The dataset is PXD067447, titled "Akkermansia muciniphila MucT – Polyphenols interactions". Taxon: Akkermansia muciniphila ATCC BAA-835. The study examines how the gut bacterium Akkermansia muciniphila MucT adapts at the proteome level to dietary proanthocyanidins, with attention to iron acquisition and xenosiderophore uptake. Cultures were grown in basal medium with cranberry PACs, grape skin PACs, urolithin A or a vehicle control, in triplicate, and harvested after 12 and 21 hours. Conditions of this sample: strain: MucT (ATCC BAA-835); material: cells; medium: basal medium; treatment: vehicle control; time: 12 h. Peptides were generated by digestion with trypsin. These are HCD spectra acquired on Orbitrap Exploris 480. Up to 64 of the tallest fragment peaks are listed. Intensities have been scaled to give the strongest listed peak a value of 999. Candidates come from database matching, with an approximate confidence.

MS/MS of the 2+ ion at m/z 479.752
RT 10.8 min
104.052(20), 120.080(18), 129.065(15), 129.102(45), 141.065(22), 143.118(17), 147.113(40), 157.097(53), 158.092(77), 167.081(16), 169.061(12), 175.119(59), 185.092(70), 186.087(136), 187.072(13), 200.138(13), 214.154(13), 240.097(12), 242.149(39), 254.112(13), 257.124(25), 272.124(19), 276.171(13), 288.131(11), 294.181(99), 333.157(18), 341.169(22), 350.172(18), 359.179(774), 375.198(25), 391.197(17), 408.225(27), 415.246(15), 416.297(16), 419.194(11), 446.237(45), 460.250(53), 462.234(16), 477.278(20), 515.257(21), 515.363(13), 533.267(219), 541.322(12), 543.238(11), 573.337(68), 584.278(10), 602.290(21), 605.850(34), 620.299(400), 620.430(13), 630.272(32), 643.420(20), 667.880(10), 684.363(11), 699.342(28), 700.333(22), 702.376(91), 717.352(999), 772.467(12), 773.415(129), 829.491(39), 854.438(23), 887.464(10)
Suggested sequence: AGIPSSAAER, probability 99%
Protein: OmpA/MotB domain protein (Amuc_1512, B2ULE6) | Species: Akkermansia muciniphila | Observed mass: 957.489 Da
Marked peaks: y7 (717.352) | y7^2 (359.179) | y6 (620.299) | y5 (533.267) | y1-NH3 (158.092) | int(PS) (185.092) | y1 (175.119) | int(PS-CO) (157.097) | y4 (446.237) | b3 (242.149) | y7-H2O (699.342) | b5-H2O (408.225) | y3 (375.198) | y6-H2O (602.290) | y5-H2O (515.257) | int(PSS) (272.124) | y7-H2O^2 (350.172) | int(PS-H2O) (167.081) | b2 (129.065) | int(PSS-H2O) (254.112) | a3 (214.154) | int(PSSAAE) (543.238) | y9 (887.464)